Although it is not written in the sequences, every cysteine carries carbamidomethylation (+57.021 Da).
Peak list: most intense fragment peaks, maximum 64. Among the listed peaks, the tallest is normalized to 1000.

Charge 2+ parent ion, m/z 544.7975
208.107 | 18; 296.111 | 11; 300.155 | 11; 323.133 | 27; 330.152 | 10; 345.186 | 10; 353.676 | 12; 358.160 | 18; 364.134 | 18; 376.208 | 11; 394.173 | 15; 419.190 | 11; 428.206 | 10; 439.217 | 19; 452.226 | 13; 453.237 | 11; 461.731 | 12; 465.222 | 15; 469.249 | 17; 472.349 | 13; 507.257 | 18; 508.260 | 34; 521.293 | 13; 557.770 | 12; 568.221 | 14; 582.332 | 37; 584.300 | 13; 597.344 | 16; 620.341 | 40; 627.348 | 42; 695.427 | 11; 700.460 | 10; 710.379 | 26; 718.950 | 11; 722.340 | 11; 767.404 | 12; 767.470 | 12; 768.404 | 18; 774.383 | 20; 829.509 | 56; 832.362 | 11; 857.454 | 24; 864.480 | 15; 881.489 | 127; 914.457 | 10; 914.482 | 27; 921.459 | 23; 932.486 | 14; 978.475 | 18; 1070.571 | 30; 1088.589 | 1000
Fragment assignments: nothing assigned
Candidate: none found

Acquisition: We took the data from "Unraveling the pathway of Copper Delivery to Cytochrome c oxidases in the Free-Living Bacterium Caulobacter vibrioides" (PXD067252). Source species: Caulobacter vibrioides NA1000. The sample: strain: NA1000; material: whole cells. Proteins were digested with trypsin. Data were collected on timsTOF Pro.